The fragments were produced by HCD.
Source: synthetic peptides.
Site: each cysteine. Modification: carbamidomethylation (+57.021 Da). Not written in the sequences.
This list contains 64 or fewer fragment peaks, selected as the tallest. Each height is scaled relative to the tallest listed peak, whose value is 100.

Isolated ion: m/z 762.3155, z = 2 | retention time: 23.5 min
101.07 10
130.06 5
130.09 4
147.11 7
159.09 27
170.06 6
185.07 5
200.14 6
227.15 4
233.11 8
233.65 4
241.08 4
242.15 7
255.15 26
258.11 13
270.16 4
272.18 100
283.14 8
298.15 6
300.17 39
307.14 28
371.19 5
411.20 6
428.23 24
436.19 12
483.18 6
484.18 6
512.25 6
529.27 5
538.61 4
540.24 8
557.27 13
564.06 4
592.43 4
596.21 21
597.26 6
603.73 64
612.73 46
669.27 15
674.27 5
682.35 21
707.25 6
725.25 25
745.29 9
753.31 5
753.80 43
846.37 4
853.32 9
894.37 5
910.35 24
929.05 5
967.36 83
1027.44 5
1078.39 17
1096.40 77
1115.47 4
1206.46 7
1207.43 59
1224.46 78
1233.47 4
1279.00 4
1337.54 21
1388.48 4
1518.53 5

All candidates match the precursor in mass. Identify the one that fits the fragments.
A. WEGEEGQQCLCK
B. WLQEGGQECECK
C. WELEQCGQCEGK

B. Matched fragment ions of the b and y series: 4 for A, 17 for B and 3 for C.

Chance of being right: 0.99
Fragment assignments: a2 (272.18) | y8 (967.36) | y10 (1224.46) | y9 (1096.40) | y10-H2O++ (603.73) | y10-NH3 (1207.43) | y10++ (612.73) | p-NH3++ (753.80) | b2 (300.17) | y2 (307.14) | W immonium (159.09) | y5 (725.25) | y7 (910.35) | b3 (428.23) | y11 (1337.54) | y4 (596.21) | y9-H2O (1078.39) | y11++ (669.27) | int. QE (258.11) | b4 (557.27) | y3 (436.19) | Q immonium (101.07) | y6 (853.32) | b4-NH3 (540.24) | y10-H2O (1206.46) | y1 (147.11) | int. LQ (242.15) | b3-NH3 (411.20) | b5-NH3 (597.26) | y5-H2O (707.25) | y8++ (484.18) | p-H2O++ (753.31) | int. LQE (371.19) | a4 (529.27) | y1-NH3 (130.09)